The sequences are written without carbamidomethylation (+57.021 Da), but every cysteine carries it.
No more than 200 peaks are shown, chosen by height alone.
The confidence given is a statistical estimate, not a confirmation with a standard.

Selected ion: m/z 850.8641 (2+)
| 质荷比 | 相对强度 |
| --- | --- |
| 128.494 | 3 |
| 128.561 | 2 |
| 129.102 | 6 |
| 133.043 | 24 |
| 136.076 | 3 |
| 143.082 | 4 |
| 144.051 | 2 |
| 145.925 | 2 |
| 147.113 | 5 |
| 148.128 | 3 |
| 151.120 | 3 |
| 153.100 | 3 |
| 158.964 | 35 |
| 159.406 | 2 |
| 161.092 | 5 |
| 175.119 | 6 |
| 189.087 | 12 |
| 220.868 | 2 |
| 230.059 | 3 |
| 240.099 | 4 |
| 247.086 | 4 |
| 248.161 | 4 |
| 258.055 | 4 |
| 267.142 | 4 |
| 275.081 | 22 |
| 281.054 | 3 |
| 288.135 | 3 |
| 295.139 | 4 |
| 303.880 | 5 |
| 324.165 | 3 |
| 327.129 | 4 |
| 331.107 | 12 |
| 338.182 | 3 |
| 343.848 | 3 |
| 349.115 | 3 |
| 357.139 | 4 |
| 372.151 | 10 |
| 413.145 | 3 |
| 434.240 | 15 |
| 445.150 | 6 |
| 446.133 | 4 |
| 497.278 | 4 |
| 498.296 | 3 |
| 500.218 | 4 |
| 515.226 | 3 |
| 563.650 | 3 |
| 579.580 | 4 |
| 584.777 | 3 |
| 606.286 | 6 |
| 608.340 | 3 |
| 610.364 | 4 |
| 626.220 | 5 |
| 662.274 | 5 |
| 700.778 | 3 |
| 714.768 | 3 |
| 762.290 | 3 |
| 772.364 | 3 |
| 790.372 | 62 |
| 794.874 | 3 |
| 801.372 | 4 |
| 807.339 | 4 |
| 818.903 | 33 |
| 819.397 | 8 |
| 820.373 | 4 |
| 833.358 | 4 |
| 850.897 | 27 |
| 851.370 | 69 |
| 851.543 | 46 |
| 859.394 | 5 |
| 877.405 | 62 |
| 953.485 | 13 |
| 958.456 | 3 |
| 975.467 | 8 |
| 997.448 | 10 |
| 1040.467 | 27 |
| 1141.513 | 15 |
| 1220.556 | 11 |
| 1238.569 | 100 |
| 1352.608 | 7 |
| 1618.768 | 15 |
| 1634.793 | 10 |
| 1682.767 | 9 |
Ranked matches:
1. STCNPTYSPSGDWTK [confident, 99%]
Mods: only the fixed ones; Molecular formula: C72H105N19O27S; Monoisotopic mass: 1699.7148 Da; Mass error: -0.7 ppm; Share of listed intensity explained: 50%; Taxon: Candidatus Nitrosocaldus
Peak annotations: 129.102 [y1-H2O]; 133.043 [Imm-C(cam)]; 136.076 [Imm-Y]; 147.113 [y1]; 161.092 [a2]; 189.087 [b2]; 247.086 [internal CN-CO]; 248.161 [y2]; 275.081 [internal CN]; 288.135 [internal WT]; 331.107 [b3-H2O]; 349.115 [b3]; 357.139 [internal PSGD]; 434.240 [y3]; 445.150 [b4-H2O]; 446.133 [b4-NH3]; 606.286 [y5]; 772.364 [y7-H2O]; 790.372 [y7]; 807.339 [y14²⁺]; 859.394 [y8-H2O]; 877.405 [y8]; 1040.467 [y9]; 1141.513 [y10]; 1220.556 [y11-H2O]; 1238.569 [y11]; 1352.608 [y12]

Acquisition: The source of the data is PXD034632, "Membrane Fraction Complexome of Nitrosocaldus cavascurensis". organism=Candidatus Nitrosocaldus cavascurensis. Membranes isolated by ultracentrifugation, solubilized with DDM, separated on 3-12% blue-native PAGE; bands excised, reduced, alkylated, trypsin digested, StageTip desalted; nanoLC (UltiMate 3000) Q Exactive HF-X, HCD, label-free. Recorded for this sample: material: cell membrane fraction; medium: freshwater medium with 1 mM ammonium chloride and 1 mM pyruvate; setting: bioreactor batch culture at 68 °C, pH 7.0; extract: n-dodecyl-beta-D-maltoside solubilized membrane proteins, blue-native PAGE gel bands. Protease for the digest: trypsin. Fragment peaks have been charge-reduced to 1+ wherever their charge could be determined.